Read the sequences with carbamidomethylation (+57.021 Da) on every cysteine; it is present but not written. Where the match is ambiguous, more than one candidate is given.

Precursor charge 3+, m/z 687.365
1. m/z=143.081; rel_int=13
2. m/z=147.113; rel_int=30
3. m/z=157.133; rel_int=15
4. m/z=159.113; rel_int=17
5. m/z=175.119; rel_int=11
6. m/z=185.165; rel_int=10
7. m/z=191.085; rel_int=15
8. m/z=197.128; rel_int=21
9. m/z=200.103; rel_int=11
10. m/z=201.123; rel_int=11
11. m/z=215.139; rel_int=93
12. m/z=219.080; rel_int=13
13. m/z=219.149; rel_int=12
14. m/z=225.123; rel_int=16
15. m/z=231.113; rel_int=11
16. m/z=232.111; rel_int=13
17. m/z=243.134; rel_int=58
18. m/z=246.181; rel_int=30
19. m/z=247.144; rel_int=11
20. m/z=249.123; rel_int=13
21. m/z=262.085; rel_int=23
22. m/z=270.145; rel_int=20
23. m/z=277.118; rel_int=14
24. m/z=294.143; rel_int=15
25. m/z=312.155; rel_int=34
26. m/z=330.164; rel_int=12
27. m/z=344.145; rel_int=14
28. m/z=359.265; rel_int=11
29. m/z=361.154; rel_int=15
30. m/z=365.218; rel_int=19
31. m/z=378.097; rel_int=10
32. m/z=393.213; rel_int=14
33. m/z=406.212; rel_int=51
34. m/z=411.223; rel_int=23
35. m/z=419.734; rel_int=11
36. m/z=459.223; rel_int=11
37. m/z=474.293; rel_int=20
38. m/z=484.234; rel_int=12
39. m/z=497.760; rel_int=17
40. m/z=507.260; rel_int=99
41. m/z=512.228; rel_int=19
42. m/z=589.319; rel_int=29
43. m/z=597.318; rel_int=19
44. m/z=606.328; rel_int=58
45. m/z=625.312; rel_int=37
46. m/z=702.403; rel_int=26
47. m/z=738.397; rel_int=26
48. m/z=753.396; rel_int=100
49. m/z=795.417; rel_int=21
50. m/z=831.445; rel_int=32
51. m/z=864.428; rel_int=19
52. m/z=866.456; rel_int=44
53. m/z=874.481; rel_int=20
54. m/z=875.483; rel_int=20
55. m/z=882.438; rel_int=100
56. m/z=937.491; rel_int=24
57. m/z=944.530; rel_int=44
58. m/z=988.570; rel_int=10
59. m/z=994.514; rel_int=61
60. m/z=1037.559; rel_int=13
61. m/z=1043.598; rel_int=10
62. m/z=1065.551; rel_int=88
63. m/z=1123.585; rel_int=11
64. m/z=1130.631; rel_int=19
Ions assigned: int(AA) at 143.08, y(1) at 147.11, a(2) at 191.09, int(GAA) at 200.10, int(VT) at 201.12, int(IE-CO) at 215.14, b(2) at 219.08, int(FV-CO) at 219.15, int(IE-H2O) at 225.12, int(IE) at 243.13, y(2) at 246.18, int(FV) at 247.14, int(EF-CO) at 249.12, int(TC) at 262.09, int(EF) at 277.12, int(VTC) at 361.15, y(3) at 406.21, a(5) at 484.23, b(11) 2+ at 497.76, y(4) at 507.26, b(5) at 512.23, a(6) at 597.32, y(5) at 606.33, b(6) at 625.31, b(7) at 738.40, y(6) at 753.40, b(8) at 795.42, y(7)-H2O at 864.43, b(9) at 866.46, y(7) at 882.44, b(10) at 937.49, b(11) at 994.51, a(12) at 1037.56, b(12) at 1065.55, y(10) at 1123.59
Rank 1: SMVGHLLGAAGAIEFVTCVK
P(correct): 99%
Mods: only the fixed ones; Formula: C91H150N24O26S2; Theoretical neutral mass: 2059.0595 Da; Explained intensity: 70%; Bond coverage: 16 of 19; Source protein: 3-oxoacyl-[acyl-carrier-protein] synthase 2 (fabF, A0AAQ2Z629); Species: Roseburia intestinalis; Measured neutral mass: 2059.073 Da; Order taken from the database: S1-M2, V3-H5

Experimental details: The sample under study is from Roseburia intestinalis L1-82. Experimental condition: strain: L1-82; genome: PRJNA30005; medium: YCFA with 0.5% acetylated galactoglucomannan; time: mid-exponential phase. The protein sample was treated with trypsin for digestion. Acquired on Q Exactive with HCD.